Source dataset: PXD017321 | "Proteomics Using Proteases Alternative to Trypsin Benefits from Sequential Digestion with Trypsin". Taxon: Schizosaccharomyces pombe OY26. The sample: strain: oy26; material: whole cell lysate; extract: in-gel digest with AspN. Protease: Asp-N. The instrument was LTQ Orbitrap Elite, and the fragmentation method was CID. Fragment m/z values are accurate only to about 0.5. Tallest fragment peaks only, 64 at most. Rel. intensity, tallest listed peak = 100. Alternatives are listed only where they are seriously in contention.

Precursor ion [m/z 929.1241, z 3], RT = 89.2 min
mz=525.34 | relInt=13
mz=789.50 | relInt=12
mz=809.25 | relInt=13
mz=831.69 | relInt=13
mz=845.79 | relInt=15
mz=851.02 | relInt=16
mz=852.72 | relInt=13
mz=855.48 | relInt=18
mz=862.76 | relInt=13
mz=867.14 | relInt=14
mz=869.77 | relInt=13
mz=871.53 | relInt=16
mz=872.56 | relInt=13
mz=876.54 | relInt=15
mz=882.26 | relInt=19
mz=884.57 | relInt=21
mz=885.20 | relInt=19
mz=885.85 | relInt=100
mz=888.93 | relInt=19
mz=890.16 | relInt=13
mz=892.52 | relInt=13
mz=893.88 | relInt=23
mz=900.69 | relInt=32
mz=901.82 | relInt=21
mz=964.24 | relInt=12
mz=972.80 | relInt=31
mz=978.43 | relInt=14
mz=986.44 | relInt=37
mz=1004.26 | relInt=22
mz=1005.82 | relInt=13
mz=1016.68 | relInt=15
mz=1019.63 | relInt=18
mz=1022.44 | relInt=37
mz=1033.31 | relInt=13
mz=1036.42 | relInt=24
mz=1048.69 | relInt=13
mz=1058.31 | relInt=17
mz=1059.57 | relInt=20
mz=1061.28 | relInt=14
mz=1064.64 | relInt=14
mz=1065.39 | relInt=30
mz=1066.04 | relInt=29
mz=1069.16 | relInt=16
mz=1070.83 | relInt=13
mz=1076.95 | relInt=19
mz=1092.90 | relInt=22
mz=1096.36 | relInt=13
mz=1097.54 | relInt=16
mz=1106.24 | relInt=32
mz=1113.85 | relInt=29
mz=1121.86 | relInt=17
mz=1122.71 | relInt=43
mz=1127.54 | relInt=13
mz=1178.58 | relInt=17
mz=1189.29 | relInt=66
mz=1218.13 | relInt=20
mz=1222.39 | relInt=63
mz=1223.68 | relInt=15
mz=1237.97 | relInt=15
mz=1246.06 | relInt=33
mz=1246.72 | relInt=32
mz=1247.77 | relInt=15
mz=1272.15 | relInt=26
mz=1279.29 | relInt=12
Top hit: DQVSLISVNSVSKGQFGEC(cam)GQRGGYL [good]
Modified residues: carbamidomethylation on C19; Formula: C118H189N35O41S; Calculated monoisotopic mass: 2784.3501 Da; Mass error: +0.1 ppm; Matched intensity: 28%; Bond coverage: 8 of 25; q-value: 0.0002; Protein: Putative alanine aminotransferase (alt1, Q10334); Species: Schizosaccharomyces pombe; Observed mass: 2784.350 Da; Stretches of unproven order: D1-V3, L5-S7, N9-F16, G17-R22
Marked peaks: 885.85 (b25+++); 1189.29 (b22++); 1222.39 (y23++); 1022.44 (y19++); 1246.06 (b24++); 972.80 (y18++); 1178.58 (y22++); 845.79 (b16++); 1096.36 (y10+); 525.34 (b5-H2O+)